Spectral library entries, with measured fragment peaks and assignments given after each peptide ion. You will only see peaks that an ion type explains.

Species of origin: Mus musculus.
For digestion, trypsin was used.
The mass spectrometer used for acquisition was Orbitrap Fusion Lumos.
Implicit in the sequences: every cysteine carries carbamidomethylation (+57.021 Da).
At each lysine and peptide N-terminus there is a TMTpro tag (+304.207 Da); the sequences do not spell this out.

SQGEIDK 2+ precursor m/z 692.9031
102.055:6 (E immonium)
305.216:52 (tag ion)
364.252:10 (a1+)
392.249:32 (b1+)
451.322:100 (y1+)
492.314:7 (a2+)
520.305:20 (b2+)
566.351:41 (y2+)
577.329:15 (b3+)
678.378:17 (a4+)
679.436:25 (y3+)
683.890:5 (prec-H2O++)
706.372:71 (b4+)
791.466:11 (a5+)
808.476:6 (y4+)
819.456:32 (b5+)
865.499:26 (y5+)
934.486:60 (b6+)
976.534:8 (y6-NH3+)
993.561:11 (y6+)
Match probability: 99%

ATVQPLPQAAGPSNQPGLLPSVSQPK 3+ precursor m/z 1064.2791
155.082:13 (internal GP)
157.098:4 (internal PS-CO)
167.082:4 (internal PS-H2O)
185.093:7 (internal PS)
226.119:15 (internal QP)
268.166:19 (internal PGL)
297.157:13 (internal PQA)
299.136:4 (internal PSN)
305.215:8 (tag ion)
348.257:3 (a1+)
368.196:4 (internal PQAA)
371.194:3 (internal PSVS)
376.254:17 (b1+)
381.253:5 (internal PGLL)
427.196:9 (internal PSNQ)
451.320:10 (y1+)
459.290:3 (b2-H2O+)
477.301:25 (b2+)
499.251:4 (internal PSVSQ)
523.813:4 (y7++)
548.375:100 (y2+)
558.362:4 (b3-H2O+)
576.370:29 (b3+)
658.424:6 (y3-H2O+)
676.432:14 (y3+)
704.429:88 (b4+)
763.469:20 (y4+)
801.481:10 (b5+)
862.537:4 (y5+)
886.577:11 (a6+)
914.565:48 (b6+)
949.568:4 (y6+)
1046.620:33 (y7+)
1139.679:4 (b8+)
1140.684:5 (b8+ M+1)
1159.703:5 (y8+)
1210.718:4 (b9+)
1211.730:5 (b9+ M+1)
1281.760:4 (b10+)
1426.876:5 (y11+)
Match probability: 99%